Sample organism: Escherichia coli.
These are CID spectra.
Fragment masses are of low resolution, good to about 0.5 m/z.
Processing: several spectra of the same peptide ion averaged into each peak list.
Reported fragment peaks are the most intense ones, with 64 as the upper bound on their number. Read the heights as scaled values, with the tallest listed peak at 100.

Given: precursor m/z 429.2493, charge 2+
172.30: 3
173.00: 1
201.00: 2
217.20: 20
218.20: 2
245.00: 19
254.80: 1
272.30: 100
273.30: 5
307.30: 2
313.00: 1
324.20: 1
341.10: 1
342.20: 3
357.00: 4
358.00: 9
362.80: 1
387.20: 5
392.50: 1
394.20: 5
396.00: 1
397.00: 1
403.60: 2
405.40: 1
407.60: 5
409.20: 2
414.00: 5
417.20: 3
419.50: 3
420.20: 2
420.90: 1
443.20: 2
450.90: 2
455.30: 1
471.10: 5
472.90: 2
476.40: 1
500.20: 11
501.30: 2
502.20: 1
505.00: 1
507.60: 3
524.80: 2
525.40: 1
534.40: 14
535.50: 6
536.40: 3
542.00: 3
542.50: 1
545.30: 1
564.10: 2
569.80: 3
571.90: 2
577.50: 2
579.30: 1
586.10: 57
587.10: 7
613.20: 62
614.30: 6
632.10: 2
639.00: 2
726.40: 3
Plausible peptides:
1. MIIIDPR	95%
Mods: none; Chemical formula: C38H68N10O10S; Share of listed intensity explained: 72%; Protein: Dimethyl sulfoxide reductase DmsA (dmsA, P18775); Residues: 267-273; Order not shown by the fragments: P6-R7
Marked peaks:
217.20,a2
245.00,b2
272.30,y2
358.00,b3
387.20,y3
420.20,prec-H2O++
471.10,b4
500.20,y4
501.30,y4 M+1
586.10,b5
587.10,b5 M+1
613.20,y5
614.30,y5 M+1
726.40,y6